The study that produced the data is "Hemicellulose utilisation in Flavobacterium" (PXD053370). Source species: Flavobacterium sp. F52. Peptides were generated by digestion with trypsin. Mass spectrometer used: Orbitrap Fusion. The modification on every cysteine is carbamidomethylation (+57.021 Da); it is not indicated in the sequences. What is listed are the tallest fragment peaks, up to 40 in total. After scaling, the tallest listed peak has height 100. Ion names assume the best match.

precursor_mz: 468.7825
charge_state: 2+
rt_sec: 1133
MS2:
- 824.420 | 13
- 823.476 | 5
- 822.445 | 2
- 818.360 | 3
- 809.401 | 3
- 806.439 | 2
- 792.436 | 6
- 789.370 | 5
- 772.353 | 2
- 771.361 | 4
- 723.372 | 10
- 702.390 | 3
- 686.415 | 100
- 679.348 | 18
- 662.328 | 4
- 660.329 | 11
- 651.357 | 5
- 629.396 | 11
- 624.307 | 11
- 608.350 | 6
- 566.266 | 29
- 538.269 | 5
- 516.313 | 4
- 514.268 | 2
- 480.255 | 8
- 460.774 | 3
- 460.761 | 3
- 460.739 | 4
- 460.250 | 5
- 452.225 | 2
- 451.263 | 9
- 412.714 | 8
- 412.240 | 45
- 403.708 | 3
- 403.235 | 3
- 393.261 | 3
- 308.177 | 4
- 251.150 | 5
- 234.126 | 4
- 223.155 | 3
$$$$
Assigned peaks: y6 at 686.415, y7^2+ at 412.240, y5 at 629.396, b2 at 251.150, y7 at 823.476, y4 at 516.313, b3 at 308.177, y3 at 403.235, a2 at 223.155, y7-17 at 806.439
Interpretation: IHGLIVER (confident)
Modifications: none; Calculated monoisotopic mass: 935.5553 Da; Matched intensity: 48%